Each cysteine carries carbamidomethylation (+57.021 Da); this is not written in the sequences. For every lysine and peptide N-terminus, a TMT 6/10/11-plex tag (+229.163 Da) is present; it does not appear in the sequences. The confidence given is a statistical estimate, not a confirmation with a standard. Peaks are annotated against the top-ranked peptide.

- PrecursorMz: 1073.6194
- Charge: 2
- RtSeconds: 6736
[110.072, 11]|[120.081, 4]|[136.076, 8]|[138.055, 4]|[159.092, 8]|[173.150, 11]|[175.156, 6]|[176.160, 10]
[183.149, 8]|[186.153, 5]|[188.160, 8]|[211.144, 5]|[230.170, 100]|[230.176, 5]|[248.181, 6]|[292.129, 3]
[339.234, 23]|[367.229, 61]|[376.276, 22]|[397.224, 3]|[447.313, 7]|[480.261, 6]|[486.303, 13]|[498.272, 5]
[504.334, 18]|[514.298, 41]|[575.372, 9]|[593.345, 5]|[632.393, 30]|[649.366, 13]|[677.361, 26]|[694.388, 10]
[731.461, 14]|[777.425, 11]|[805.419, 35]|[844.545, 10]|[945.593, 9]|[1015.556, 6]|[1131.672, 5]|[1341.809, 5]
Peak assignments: 376.28 -> y1 | 447.31 -> y2 | 504.33 -> y3 | 575.37 -> y4 | 632.39 -> y5 | 731.46 -> y6 | 844.55 -> y7 | 945.59 -> y8 | 1131.67 -> y9 | 1341.81 -> y11 | 367.23 -> b1 | 514.30 -> b2 | 677.36 -> b3 | 805.42 -> b4 | 1015.56 -> b6 | 777.43 -> b11-18^2 | 339.23 -> a1 | 486.30 -> a2 | 649.37 -> a3 | 183.15 -> PI-28 internal | 211.14 -> PI internal | 292.13 -> YQ internal | 397.22 -> PIW internal | 498.27 -> PIWT internal | 110.07 -> imm(H) | 120.08 -> imm(F) | 136.08 -> imm(Y) | 159.09 -> imm(W) | 230.17 -> tag ion
Proposed sequence: HFYQPIWTLVGAGAK
Confidence: confident, 99%
Mods: only the fixed ones
Formula: C98[13C]8H158N22[15N]2O23
Calculated mass: 2145.2141 Da
Mass error: +4.7 ppm
Cleavages seen: 13 of 14
Protein match: Sulfide:quinone oxidoreductase, mitochondrial (SQOR, Q9Y6N5)
Location: 80-94
Protein's organism: Homo sapiens
Neutral mass: 2145.224 Da

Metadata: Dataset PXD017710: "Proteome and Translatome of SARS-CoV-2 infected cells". The sample was obtained from Homo sapiens. The sample: run type: fraction series; material: cells; fraction: 8. Digested with trypsin. Spectra were recorded on Q Exactive HF using HCD fragmentation.